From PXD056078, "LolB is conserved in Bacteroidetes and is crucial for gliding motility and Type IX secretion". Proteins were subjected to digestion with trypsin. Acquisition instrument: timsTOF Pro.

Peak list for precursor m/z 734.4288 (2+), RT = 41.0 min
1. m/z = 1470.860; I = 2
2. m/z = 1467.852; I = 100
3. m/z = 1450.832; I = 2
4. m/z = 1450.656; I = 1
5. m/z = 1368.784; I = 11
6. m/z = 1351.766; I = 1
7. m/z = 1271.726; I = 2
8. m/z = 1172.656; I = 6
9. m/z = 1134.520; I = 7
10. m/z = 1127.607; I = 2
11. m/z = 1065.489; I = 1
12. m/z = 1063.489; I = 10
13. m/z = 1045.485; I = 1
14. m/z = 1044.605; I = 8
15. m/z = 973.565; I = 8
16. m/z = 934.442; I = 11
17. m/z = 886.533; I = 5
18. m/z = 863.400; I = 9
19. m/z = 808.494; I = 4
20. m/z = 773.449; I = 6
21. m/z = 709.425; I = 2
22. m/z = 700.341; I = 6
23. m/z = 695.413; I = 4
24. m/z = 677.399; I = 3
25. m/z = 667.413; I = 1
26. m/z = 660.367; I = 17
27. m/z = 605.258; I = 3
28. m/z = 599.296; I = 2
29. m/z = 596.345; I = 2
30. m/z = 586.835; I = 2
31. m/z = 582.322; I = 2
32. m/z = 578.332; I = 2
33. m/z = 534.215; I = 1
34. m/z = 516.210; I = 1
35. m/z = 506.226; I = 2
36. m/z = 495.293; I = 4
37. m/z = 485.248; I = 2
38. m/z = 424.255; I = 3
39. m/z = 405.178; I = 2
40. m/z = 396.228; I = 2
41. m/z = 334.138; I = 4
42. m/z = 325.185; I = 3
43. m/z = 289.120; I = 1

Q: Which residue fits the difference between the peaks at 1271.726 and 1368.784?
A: It works out to 97.058, which fits proline (P) (residue mass 97.053).

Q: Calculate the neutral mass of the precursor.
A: The calculation (m/z − 1.00728) × 2 returns 1466.843 Da.

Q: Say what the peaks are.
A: y6 at 660.367, y7 +I at 773.449, y8 +L at 886.533, y9 +S at 973.565, y10 +A at 1044.605, y11 +Q at 1172.656, y11++ at 586.835, y12 +V at 1271.726, y13 +P at 1368.784, b4 at 424.255, b5 +A at 495.293, b6 +S at 582.322, b7 +L at 695.413, b8 +I at 808.494, y13-NH3 at 1351.766, b7-H2O at 677.399, a7 at 667.413, parent at 1467.852, PVQ internal at 325.185

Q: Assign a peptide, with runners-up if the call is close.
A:
  VPVQASLIPSISTR [90%]
  VPVQASLIPSLSTR [5%]
Probably mixed in: DAFAEAYTNFYR [z=2] - b3 at 334.138, b4 at 405.178, y3 at 485.248, b5 at 534.215, y4 at 599.296, b6 at 605.258, y5 at 700.341, y6 at 863.400, y7 at 934.442, y8 at 1063.489, y9 at 1134.520